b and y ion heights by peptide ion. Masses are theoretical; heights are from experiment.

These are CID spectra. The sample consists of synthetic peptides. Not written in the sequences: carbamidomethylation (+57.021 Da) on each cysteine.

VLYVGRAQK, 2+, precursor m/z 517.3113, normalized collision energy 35
147.113|1[y1] 213.160|17[b2] 275.171|1[y2] 280.169|1[y5²⁺]
329.703|3[y6²⁺] 344.711|1[b6²⁺] 346.208|2[y3] 376.223|20[b3]
380.229|1[b7²⁺] 411.235|100[y7²⁺] 444.259|1[b8²⁺] 467.777|31[y8²⁺]
475.292|4[b4] 502.310|3[y4] 532.313|1[b5] 559.331|44[y5]
658.399|42[y6] 688.414|4[b6] 759.451|3[b7] 821.463|74[y7]
887.510|15[b8] 934.547|3[y8]

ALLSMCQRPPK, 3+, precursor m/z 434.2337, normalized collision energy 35
147.113|1[y1] 171.113|1[y3²⁺] 185.128|9[b2] 244.166|1[y2]
249.163|1[y4²⁺] 298.213|2[b3] 313.193|1[y5²⁺] 341.218|1[y3]
385.245|1[b4] 393.208|1[y6²⁺] 458.728|2[y7²⁺] 480.741|1[b8²⁺]
497.319|1[y4] 502.244|20[y8²⁺] 516.285|1[b5] 529.268|1[b9²⁺]
558.786|100[y9²⁺] 577.794|1[b10²⁺] 615.328|2[y10²⁺] 625.378|1[y5]
676.316|1[b6] 804.374|1[b7] 960.475|1[b8]

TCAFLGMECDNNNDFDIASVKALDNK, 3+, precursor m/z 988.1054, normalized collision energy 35
333.123|4[b3] 376.183|1[y3] 394.237|1[y7²⁺] 437.753|1[y8²⁺]
473.272|2[y9²⁺] 480.191|4[b4] 489.267|1[y4] 529.814|1[y10²⁺]
560.304|3[y5] 587.327|1[y11²⁺] 593.275|6[b5] 650.297|1[b6]
660.862|2[y12²⁺] 688.399|5[y6] 718.375|1[y13²⁺] 775.396|2[y14²⁺]
781.337|4[b7] 787.467|2[y7] 832.418|2[y15²⁺] 874.499|5[y8]
889.439|7[y16²⁺] 910.380|4[b8] 945.536|5[y9] 946.953|6[y17²⁺]
1026.968|17[y18²⁺] 1058.620|4[y10] 1070.410|2[b9] 1091.490|21[y19²⁺]
1157.010|17[y20²⁺] 1173.647|2[y11] 1185.437|100[b10] 1185.521|100[y21²⁺]
1237.525|1[b22²⁺] 1242.062|39[y22²⁺] 1299.480|1[b11] 1315.597|27[y23²⁺]
1320.716|3[y12] 1351.115|39[y24²⁺] 1351.580|39[b24²⁺] 1408.602|1[b25²⁺]
1413.523|1[b12] 1431.131|1[y25²⁺] 1435.743|1[y13] 1527.566|1[b13]
1549.786|1[y14] 1642.593|1[b14] 1777.871|1[y16] 1789.661|1[b15]
1892.898|1[y17] 1904.688|1[b16]

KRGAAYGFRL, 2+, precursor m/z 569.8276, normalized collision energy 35
285.203|11[b2] 288.203|2[y2] 324.185|1[b6²⁺] 328.182|2[y5²⁺]
342.225|2[b3] 363.700|1[y6²⁺] 399.219|1[y7²⁺] 413.262|3[b4]
426.230|3[b8²⁺] 427.730|4[y8²⁺] 435.271|2[y3] 484.299|18[b5]
492.293|6[y4] 504.280|100[b9²⁺] 505.780|31[y9²⁺] 647.362|4[b6]
655.356|4[y5] 704.384|4[b7] 726.393|5[y6] 797.430|5[y7]
851.452|8[b8] 854.452|46[y8] 1007.553|2[b9] 1010.553|1[y9]

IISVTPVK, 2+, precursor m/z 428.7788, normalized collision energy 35
147.113|1[y1] 227.175|30[b2] 246.181|1[y2] 314.207|1[b3]
343.234|1[y3] 372.237|1[y7²⁺] 413.276|1[b4] 444.282|2[y4]
514.324|1[b5] 543.350|2[y5] 611.376|1[b6] 630.382|100[y6]
710.445|1[b7] 743.466|2[y7]